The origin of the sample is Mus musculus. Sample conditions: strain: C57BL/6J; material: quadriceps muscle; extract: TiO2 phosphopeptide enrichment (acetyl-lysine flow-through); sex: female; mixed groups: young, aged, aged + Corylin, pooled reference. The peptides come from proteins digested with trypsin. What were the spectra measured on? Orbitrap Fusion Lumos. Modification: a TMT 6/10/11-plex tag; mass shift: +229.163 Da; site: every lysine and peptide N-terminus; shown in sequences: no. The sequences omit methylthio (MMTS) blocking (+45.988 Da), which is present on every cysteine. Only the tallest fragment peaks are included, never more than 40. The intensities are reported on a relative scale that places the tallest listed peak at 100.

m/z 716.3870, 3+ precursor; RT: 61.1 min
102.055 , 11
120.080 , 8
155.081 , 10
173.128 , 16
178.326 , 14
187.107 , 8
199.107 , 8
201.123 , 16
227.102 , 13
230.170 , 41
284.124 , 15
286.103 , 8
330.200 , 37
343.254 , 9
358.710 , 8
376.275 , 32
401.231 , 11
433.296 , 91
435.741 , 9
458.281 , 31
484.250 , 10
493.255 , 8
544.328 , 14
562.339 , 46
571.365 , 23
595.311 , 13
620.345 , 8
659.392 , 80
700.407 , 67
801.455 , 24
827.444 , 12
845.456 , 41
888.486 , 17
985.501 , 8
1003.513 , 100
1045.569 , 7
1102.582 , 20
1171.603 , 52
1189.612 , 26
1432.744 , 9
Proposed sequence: LDIETSDVSLEGPEGK (99%)
PTMs: only the fixed ones
Calculated monoisotopic mass: 2146.1411 Da
Mass error: -0.9 ppm
Protein: AHNAK nucleoprotein (Ahnak, E9Q616)
Protein positions: 1161-1176
Peak assignments:
immonium E: 102.06
internal GP: 155.08
internal SL-CO: 173.13
internal VS: 187.11
internal PE-CO: 199.11
internal SL: 201.12
internal PE: 227.10
cleaved tag: 230.17
internal EGP: 284.12
y4^2: 330.20
b1: 343.25
y5^2: 358.71
y1: 376.28
y2: 433.30
b2: 458.28
y3-H2O: 544.33
y3: 562.34
b3: 571.37
y4: 659.39
b4: 700.41
b5: 801.46
y6-H2O: 827.44
y6: 845.46
b6: 888.49
b7-H2O: 985.50
b7: 1003.51
y8: 1045.57
b8: 1102.58
b9-H2O: 1171.60
b9: 1189.61